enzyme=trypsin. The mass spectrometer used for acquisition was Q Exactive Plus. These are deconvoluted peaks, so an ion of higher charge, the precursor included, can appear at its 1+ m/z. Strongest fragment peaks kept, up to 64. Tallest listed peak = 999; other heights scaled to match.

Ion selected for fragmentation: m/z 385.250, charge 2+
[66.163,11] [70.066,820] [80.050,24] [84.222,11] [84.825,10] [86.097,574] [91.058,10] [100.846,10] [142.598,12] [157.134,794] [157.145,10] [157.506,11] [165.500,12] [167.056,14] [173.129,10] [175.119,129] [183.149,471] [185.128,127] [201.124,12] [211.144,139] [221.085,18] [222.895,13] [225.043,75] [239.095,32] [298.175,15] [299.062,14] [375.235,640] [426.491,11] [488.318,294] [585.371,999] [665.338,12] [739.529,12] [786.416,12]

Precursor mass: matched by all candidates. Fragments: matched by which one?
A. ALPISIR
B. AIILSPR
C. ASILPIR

ALPISIR, choice A. A count of matched b and y ions gives 5 for A, 3 for B and 1 for C.

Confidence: highly likely, 95%
Fragment annotation: 585.371 is y5; 70.066 is imm. P; 157.134 is a2; 375.235 is y3; 86.097 is imm. L/I; 183.149 is int(LP-CO); 488.318 is y4; 211.144 is int(LP); 175.119 is y1; 185.128 is b2; 298.175 is int(PIS); 201.124 is int(IS); 173.129 is int(IS-CO)